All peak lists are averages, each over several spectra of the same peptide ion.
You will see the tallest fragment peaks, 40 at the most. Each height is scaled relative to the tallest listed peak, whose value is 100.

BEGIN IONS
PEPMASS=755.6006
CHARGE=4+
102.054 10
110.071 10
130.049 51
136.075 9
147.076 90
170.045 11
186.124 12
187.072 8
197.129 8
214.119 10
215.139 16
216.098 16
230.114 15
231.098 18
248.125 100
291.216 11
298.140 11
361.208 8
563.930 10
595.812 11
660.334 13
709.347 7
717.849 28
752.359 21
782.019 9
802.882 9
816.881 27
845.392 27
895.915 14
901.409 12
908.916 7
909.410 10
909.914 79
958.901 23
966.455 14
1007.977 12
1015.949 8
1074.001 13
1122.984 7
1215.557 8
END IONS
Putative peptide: (+144.10)-K(+144.10)MRNEENEDS(+79.97)EGELTNVDSIITQ (firm, 99%)
Modifications: an iTRAQ 4-plex tag on the N-terminus, an iTRAQ 4-plex tag on K1 and phosphorylation on S10; Formula: C114[13C]6H200N33[15N]2O51PS; Matched intensity: 81%; Cleavages seen: 9 of 22; Protein match: Chloroquine resistance transporter (CRT, Q8IBZ9); Residues whose order the peaks leave open: K1-N7, S10-E13, L14-N16, D18-I20
Labelled peaks: 147.076 y_1, 248.125 y_2, 361.208 y_3, 595.812 b_7 2+, 660.334 b_8 2+, 717.849 b_9 2+, 958.901 b_13 2+, 1122.984 b_16 2+, 782.019 b_17 3+, 130.049 y_1-NH3, 230.114 y_2-H2O, 231.098 y_2-NH3, 752.359 b_10-H3PO4 2+, 816.881 b_11-H3PO4 2+, 845.392 b_12-H3PO4 2+, 909.914 b_13-H3PO4 2+, 966.455 b_14-H3PO4 2+, 1074.001 b_16-H3PO4 2+, 186.124 internal NV-CO, 187.072 internal EG, 197.129 internal LT-H2O, 214.119 internal NV, 215.139 internal LT, 216.098 internal TN, 102.054 Imm-E

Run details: The sample was sourced from Plasmodium falciparum. Fragmentation mode: HCD.